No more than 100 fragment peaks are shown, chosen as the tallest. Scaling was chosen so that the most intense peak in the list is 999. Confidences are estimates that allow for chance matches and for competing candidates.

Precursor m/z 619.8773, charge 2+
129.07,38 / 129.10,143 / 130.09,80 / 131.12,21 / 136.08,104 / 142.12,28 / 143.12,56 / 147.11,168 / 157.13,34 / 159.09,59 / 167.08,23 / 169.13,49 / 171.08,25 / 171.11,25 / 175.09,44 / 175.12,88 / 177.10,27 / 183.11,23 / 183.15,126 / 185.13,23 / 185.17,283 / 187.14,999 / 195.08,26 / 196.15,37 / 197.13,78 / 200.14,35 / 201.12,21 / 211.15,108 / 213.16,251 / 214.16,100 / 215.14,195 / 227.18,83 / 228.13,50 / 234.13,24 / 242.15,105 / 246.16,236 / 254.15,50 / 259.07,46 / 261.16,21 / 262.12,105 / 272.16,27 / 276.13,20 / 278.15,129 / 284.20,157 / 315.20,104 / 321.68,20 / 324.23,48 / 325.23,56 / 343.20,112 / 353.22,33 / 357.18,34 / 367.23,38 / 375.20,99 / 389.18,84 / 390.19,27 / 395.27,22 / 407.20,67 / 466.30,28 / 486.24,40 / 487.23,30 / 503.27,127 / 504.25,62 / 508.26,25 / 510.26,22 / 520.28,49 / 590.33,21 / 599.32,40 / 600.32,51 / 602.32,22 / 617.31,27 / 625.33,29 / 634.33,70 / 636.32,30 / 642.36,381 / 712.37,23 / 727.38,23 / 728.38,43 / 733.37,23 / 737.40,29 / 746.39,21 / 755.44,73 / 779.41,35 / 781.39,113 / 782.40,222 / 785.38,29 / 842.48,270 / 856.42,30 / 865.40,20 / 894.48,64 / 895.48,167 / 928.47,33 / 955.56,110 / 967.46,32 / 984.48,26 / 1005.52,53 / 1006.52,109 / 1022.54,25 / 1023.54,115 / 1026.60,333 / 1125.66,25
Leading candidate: IVALSLPLADAR (firm, 99%)
Calculated monoisotopic mass: 1237.7394 Da
Precursor error: +0.5 ppm
Cleavages seen: 8 of 11
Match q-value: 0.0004
Source protein: U5 small nuclear ribonucleoprotein 200 kDa helicase (A0A8R2R9V3)
Protein positions: 1492-1503
Protein's organism: Bombyx mori
Observed mass: 1237.740 Da
Order taken from the database: P7-D10
Fragment matches: y1 = 175.12, a2 = 185.17, b2 = 213.16, y2 = 246.16, internal-ALS-18 = 254.15, internal-ALS = 272.16, b3 = 284.20, y6^2+ = 321.68, internal-LPL = 324.23, internal-LPLA = 395.27, b5-18 = 466.30, y6-17 = 625.33, y6 = 642.36, y7 = 755.44, y8 = 842.48, y9 = 955.56, y10 = 1026.60, y11 = 1125.66

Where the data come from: The biological source of the sample is Bombyx mori. Sample details: material: whole animal; time: pupa, day 3 post-pupation; stage: pupa. Digestion protease: trypsin. Precursors were fragmented using HCD; instrument: Orbitrap Exploris 480.